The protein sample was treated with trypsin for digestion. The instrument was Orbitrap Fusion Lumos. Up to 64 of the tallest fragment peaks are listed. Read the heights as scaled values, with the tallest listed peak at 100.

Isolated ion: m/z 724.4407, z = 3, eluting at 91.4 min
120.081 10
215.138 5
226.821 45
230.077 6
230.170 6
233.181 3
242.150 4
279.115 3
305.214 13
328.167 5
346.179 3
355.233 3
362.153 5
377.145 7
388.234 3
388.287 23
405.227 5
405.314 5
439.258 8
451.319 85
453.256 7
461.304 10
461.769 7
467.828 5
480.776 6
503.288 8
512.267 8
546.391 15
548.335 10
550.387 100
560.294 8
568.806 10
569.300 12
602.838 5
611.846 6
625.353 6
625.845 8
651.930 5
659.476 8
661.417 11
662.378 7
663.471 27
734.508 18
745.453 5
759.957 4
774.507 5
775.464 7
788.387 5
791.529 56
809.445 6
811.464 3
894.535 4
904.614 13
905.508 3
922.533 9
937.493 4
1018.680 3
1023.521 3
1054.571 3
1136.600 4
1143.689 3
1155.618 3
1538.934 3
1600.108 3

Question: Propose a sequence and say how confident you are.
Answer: LK[TMTpro]DNFMTLLGAIVK[TMTpro]
Estimated probability: 99%

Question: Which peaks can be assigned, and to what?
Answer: 120.081 = Imm-F; 215.138 = internal TL; 230.077 = internal DN; 242.150 = internal LGA; 279.115 = internal FM; 305.214 = intact tag; 328.167 = internal MTL-H2O; 346.179 = internal MTL; 355.233 = internal LLGA; 377.145 = internal DNF; 388.234 = b4++; 451.319 = y1; 453.256 = b5-NH3++; 461.769 = b5++; 546.391 = b2; 548.335 = internal K[TMTpro]D; 550.387 = y2; 568.806 = b7-H2O++; 569.300 = b7-NH3++; 625.353 = b8-H2O++; 625.845 = b8-NH3++; 661.417 = b3; 662.378 = internal K[TMTpro]DN; 663.471 = y3; 734.508 = y4; 774.507 = y5-NH3; 775.464 = b4; 791.529 = y5; 809.445 = internal K[TMTpro]DNF; 811.464 = b12++; 894.535 = a5; 904.614 = y6; 905.508 = b5-NH3; 922.533 = b5; 1136.600 = b7-H2O

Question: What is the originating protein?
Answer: Large ribosomal subunit protein uL1 (rplA, Q6MJ04), residues 183 to 196.

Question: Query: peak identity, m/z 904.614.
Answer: Peak at m/z 904.614, assigned y6: the last 6 residues (LGAIVK), charge 1+.